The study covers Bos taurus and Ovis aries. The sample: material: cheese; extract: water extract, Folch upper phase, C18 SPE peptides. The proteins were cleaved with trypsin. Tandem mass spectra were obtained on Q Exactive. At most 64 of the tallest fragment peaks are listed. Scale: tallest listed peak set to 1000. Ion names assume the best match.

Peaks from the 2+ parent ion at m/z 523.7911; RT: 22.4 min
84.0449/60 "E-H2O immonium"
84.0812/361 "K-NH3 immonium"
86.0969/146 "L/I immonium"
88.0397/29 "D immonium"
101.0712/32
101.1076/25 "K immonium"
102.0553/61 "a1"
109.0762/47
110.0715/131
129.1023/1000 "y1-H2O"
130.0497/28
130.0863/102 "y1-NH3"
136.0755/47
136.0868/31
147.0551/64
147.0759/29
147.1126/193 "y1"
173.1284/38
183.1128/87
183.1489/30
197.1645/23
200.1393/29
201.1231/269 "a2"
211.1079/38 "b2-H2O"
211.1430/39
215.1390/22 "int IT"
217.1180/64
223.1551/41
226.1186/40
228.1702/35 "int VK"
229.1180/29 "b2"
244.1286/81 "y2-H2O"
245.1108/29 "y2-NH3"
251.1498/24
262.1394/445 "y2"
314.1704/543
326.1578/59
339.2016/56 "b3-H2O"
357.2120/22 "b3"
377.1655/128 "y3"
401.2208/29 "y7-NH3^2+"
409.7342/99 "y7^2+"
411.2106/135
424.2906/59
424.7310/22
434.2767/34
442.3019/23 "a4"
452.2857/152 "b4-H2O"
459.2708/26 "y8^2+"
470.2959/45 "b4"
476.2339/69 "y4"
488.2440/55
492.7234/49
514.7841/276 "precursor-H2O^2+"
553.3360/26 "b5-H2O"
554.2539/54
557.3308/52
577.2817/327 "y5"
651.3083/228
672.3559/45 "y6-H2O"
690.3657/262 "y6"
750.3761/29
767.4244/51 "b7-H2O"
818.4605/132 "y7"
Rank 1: EVKITVDDK (prob. 99%)
Modified residues: none
Elemental formula: C45H79N11O17
Mass error: +2.0 ppm
Share of listed intensity explained: 69%
Bonds covered: 8 of 8
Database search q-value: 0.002
Neutral mass: 1045.568 Da
Cleavage: one end was not made by the enzyme
Residues whose order the peaks leave open: none